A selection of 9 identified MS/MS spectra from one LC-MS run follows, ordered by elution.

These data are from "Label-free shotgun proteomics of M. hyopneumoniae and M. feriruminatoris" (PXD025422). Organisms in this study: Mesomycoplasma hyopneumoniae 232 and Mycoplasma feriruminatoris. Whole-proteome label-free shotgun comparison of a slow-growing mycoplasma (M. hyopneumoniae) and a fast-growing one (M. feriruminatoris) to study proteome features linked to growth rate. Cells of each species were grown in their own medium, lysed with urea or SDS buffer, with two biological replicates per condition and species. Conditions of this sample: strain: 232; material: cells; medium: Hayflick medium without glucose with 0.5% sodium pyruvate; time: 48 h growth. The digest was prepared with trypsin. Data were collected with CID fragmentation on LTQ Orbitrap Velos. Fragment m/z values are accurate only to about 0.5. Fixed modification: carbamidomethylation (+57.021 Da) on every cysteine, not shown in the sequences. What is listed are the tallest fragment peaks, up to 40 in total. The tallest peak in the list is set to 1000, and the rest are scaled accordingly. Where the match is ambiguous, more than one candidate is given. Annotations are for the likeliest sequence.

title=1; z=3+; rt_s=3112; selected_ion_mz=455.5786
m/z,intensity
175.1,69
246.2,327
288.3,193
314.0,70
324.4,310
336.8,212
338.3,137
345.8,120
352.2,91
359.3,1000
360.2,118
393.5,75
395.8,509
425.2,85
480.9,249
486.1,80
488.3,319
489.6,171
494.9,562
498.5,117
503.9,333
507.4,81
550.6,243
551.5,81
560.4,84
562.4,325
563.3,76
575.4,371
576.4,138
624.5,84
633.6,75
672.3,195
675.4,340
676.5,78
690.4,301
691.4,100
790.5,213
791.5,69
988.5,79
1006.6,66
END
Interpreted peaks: 175.1 y1 +R | 246.2 y2 +A | 359.3 y3 +I | 488.3 y4 +E | 575.4 y5 +S | 288.3 y5^2 | 690.4 y6 +D | 345.8 y6^2 | 507.4 y9^2 +PLI | 633.6 y11^2 +DH | 352.2 b3 +VDH | 562.4 b5 +PL | 675.4 b6 +I | 338.3 b6^2 | 790.5 b7 +D | 395.8 b7^2 | 1006.6 b9 +SE | 503.9 b9^2 | 560.4 b10^2 +I | 672.3 y6-H2O | 336.8 y6-H2O^2 | 393.5 y7-H2O^2 | 498.5 y9-H2O^2 | 624.5 y11-H2O^2 | 988.5 b9-H2O | 494.9 b9-H2O^2 | 324.4 a3 | 360.2 y3 isotope | 563.3 b5 isotope | 576.4 y5 isotope | 676.5 b6 isotope | 691.4 y6 isotope | 791.5 b7 isotope
Candidate: VDHPLIDSEIAR
Conf.: 99%
Also possible: none close
Modifications: none; Formula: C59H97N17O20; From protein: Uracil phosphoribosyltransferase (upp, Q600B3); Order taken from the database: D2-H3, P4-L5

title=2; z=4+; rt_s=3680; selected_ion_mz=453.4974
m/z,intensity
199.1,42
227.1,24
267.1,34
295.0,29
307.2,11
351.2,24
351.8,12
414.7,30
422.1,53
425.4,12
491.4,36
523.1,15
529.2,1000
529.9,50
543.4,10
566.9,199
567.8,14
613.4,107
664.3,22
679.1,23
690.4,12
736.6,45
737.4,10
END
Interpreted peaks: 295.0 y4^2 | 351.2 y5^2 +I | 414.7 y10^3 | 679.1 y11^2 +D | 736.6 y12^2 +D | 529.2 y13^3 +I | 566.9 y14^3 +I | 227.1 b2 +II | 199.1 a2
Candidate: IIIDDGEKPEIHYLR
Conf.: 98%
Also possible: none close
Modifications: none; Formula: C82H131N21O25; From protein: DNA-directed RNA polymerase subunit beta (rpoB, Q5ZZS1); Order taken from the database: G6-E10, H12-R15

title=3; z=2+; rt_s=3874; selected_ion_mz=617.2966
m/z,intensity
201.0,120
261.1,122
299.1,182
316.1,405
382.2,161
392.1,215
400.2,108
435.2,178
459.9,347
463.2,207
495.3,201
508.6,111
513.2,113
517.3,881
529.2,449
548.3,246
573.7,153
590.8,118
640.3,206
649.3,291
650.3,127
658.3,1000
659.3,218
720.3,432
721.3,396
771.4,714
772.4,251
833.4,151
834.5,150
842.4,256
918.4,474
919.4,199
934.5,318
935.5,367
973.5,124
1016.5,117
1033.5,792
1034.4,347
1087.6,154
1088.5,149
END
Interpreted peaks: 261.1 y2 +NK | 392.1 y3 +M | 529.2 y4 +H | 658.3 y5 +E | 771.4 y6 +I | 918.4 y7 +F | 459.9 y7^2 | 1033.5 y8 +D | 517.3 y8^2 | 201.0 b2 +SL | 316.1 b3 +D | 463.2 b4 +F | 842.4 b7 +IEH | 973.5 b8 +M | 1087.6 b9 +N | 640.3 y5-H2O | 1016.5 y8-NH3 | 299.1 b3-NH3 | 435.2 a4 | 548.3 a5 | 659.3 y5 isotope | 772.4 y6 isotope | 919.4 y7 isotope | 1034.4 y8 isotope
Candidate: SLDFIEHMNK
Conf.: 90%
Also possible: none close
Modifications: none; Formula: C54H84N14O17S; From protein: Mannnose-6 phosphate isomerase (pmi, Q600G3); Order taken from the database: S1-L2

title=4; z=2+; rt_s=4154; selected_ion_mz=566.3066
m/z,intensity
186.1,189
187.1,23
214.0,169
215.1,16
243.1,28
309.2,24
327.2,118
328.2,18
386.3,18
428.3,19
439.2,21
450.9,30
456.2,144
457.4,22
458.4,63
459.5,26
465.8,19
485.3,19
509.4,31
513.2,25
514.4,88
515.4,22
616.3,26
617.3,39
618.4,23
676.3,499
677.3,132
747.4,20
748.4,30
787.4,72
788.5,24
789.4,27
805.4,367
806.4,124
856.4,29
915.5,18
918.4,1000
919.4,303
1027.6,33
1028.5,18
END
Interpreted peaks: 676.3 y6 | 805.4 y7 +E | 918.4 y8 +L | 509.4 y9^2 +V | 214.0 b2 +NV | 327.2 b3 +L | 456.2 b4 +E | 856.4 b8 | 787.4 y7-H2O | 309.2 b3-H2O | 439.2 b4-NH3 | 186.1 a2 | 677.3 y6 isotope | 788.5 y7-H2O isotope | 806.4 y7 isotope | 919.4 y8 isotope
Candidate: NVLEPFGVEK
Conf.: 99%
Also possible: none close
Modifications: none; Formula: C52H82N12O16; From protein: Pyruvate kinase (pyk, Q601E7); Order taken from the database: P5-V8, E9-K10

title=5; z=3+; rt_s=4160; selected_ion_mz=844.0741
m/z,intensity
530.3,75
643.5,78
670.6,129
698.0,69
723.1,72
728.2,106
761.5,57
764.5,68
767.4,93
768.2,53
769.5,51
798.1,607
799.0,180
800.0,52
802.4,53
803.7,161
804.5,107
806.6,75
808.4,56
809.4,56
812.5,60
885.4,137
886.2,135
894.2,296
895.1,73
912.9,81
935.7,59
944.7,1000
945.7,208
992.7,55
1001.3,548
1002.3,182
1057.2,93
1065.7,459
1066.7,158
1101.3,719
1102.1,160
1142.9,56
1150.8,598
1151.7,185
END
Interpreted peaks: 670.6 y11^2 | 728.2 y12^2 +D | 894.2 y15^2 +QGM(ox) | 944.7 y16^2 +T | 1065.7 y18^2 +EI | 1101.3 y19^2 +A | 1150.8 y20^2 +V | 767.4 y20^3 | 530.3 b5 | 643.5 b6 +I | 1001.3 y17^2 or b18^2
Candidate: MVVAEITQGM(ox)DEYNYSGPVVRR
Conf.: 90%
Also possible: none close
Modifications: oxidation on M10; Formula: C108H172N30O36S2; From protein: Phosphotriesterase-related protein (mhp389, Q600R5); Order taken from the database: M1-V2, Q8-M10, E12-R22

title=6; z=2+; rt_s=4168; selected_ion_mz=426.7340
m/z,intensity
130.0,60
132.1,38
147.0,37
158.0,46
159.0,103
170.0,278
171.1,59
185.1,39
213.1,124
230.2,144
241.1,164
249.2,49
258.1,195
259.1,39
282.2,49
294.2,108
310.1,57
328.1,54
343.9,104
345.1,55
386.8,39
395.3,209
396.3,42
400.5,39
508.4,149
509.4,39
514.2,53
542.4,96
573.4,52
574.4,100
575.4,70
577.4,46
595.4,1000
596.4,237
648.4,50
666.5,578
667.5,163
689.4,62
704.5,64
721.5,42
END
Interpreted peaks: 147.0 y1 +K | 294.2 y2 +F | 395.3 y3 +T | 508.4 y4 +L | 595.4 y5 +S | 666.5 y6 +A | 258.1 b2 +WA | 345.1 b3 +S | 130.0 y1-NH3 | 577.4 y5-H2O | 648.4 y6-H2O | 230.2 a2 | 396.3 y3 isotope | 509.4 y4 isotope | 596.4 y5 isotope | 667.5 y6 isotope
Candidate: WASLTFK
Conf.: 99%
Also possible: none close
Modifications: none; Formula: C42H61N9O10; From protein: methylmalonate-semialdehyde dehydrogenase (CoA acylating) (mmsA, Q601P8); Order taken from the database: none

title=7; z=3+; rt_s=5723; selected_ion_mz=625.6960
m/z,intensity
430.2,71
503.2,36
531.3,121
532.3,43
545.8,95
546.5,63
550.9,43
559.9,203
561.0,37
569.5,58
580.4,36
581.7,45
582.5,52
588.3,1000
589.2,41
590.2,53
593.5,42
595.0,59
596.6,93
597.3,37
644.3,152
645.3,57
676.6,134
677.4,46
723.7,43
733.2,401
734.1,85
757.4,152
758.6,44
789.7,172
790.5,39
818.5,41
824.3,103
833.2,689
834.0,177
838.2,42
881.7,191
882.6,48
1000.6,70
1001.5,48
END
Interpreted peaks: 430.2 y4 | 531.3 y5 +T | 644.3 y6 +I | 757.4 y7 +L | 1000.6 y9 +GW | 569.5 y10^2 +H | 676.6 y12^2 +LT | 733.2 y13^2 +I | 789.7 y14^2 +I | 833.2 y15^2 +S | 881.7 y16^2 +P | 588.3 y16^3 | 559.9 b10^2 | 550.9 b10-H2O^2 | 532.3 y5 isotope | 645.3 y6 isotope | 758.6 y7 isotope | 1001.5 y9 isotope
Candidate: LPSIILTHGWLITPEGK
Conf.: 99%
Also possible: none close
Modifications: none; Formula: C89H143N21O23; From protein: Methionine--tRNA ligase (metG, Q600P5); Order taken from the database: L6-T7, G9-W10, P14-K17

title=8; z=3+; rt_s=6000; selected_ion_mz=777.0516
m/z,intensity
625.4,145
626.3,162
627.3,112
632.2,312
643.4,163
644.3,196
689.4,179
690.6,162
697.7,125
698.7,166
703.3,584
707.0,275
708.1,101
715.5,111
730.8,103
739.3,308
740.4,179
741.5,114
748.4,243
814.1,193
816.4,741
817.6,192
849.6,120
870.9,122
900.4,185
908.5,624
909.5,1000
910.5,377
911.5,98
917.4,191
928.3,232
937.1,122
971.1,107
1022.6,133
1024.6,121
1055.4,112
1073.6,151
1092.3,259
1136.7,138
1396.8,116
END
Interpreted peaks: 632.2 y5 | 703.3 y6 +A | 816.4 y7 +L | 1073.6 y10 +GTV | 707.0 y13^2 +PEL | 937.1 y16^2 +NWC | 917.4 b7 | 814.1 b14^2 | 849.6 b15^2 +A | 971.1 b17^2 +NE | 1092.3 b19^2 +EL | 870.9 y15-H2O^2 | 739.3 b6-H2O | 900.4 b7-NH3 | 748.4 b13-H2O^2 | 740.4 b6-H2O isotope | 817.6 y7 isotope
Candidate: EVEVNWCPELGTVLANEELK
Conf.: 90%
Also possible: none close
Modifications: only the fixed ones; Formula: C102H161N25O35S; From protein: Leucine--tRNA ligase (leuS, Q5ZZP0); Order taken from the database: E1-V4, N5-C7, P8-L10, G11-V13, N16-E17, E18-L19

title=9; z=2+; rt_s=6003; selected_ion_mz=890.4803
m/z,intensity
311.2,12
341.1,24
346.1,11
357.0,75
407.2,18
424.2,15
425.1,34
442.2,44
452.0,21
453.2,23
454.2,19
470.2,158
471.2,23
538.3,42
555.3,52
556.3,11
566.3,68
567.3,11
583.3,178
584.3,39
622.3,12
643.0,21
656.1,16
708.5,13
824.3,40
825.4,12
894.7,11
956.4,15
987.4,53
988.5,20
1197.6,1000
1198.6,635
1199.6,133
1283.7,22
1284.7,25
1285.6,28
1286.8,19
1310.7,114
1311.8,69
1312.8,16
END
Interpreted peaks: 622.3 y5 | 824.3 y7 +SD | 987.4 y8 +Y | 1197.6 y10 +PI | 1310.7 y11 +I | 357.0 b3 +IEN | 470.2 b4 +I | 583.3 b5 +I | 956.4 b8 +PIY | 453.2 b4-NH3 | 566.3 b5-NH3 | 442.2 a4 | 555.3 a5 | 471.2 b4 isotope | 567.3 b5-NH3 isotope | 584.3 b5 isotope | 825.4 y7 isotope | 988.5 y8 isotope | 1198.6 y10 isotope | 1311.8 y11 isotope
Candidate: IENIIPIYSDLQSFK
Conf.: 90%
Also possible: none close
Modifications: none; Formula: C83H130N18O25; Order taken from the database: I1-N3, P6-I7, S9-D10, L11-K15